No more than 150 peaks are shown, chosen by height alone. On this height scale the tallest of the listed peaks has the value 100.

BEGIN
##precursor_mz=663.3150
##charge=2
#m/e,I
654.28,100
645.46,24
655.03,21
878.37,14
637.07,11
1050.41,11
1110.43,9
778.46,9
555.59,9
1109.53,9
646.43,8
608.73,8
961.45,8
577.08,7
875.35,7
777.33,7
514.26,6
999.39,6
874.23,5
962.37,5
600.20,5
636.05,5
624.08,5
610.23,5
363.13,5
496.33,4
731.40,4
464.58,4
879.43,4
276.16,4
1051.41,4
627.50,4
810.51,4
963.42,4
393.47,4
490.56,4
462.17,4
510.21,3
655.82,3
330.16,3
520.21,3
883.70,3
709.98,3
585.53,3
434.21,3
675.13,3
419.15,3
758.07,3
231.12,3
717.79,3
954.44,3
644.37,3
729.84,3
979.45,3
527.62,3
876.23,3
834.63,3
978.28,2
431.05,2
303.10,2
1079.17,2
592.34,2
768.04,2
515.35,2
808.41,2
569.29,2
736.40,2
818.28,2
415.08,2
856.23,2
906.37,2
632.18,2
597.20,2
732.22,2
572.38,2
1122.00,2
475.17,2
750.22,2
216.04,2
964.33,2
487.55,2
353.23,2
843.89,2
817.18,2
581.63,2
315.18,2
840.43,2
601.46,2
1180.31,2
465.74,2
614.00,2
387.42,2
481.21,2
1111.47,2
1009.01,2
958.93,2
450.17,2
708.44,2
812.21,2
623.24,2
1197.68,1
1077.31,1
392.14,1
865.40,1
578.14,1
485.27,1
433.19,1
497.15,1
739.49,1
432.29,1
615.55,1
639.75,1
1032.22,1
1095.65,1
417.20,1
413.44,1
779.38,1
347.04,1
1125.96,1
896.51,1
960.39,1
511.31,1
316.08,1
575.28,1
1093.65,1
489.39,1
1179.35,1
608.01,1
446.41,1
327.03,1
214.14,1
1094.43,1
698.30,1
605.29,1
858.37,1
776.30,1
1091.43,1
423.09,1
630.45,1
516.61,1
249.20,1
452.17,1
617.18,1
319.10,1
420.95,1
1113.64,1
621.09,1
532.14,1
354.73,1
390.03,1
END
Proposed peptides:
  QFATTLSDADEK - very strong, 99%
Elemental formula: C56H88N14O23
Precursor error: +0.6 ppm
Precursor neutral mass: 1324.615 Da
Residues the ladder does not order: Q1-A3, L6-D8, A9-K12
Identified fragments: 330.16 -> b3-NH3 | 431.05 -> b4-NH3 | 462.17 -> y4 | 644.37 -> b6-H2O | 654.28 -> prec-H2O(2+) | 655.03 -> prec-NH3(2+) | 731.40 -> b7-H2O | 777.33 -> y7 | 878.37 -> y8 | 879.43 -> y8+i | 961.45 -> y9-H2O | 979.45 -> y9 | 1050.41 -> y10 or b10

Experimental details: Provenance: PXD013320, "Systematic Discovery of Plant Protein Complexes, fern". The specimen is from Ceratopteris richardii. Sample details: run type: fraction series; material: frond extract; extract: native extract, size exclusion chromatography. Enzyme: trypsin. Run on Orbitrap Fusion. Fragment m/z values are accurate only to about 0.5.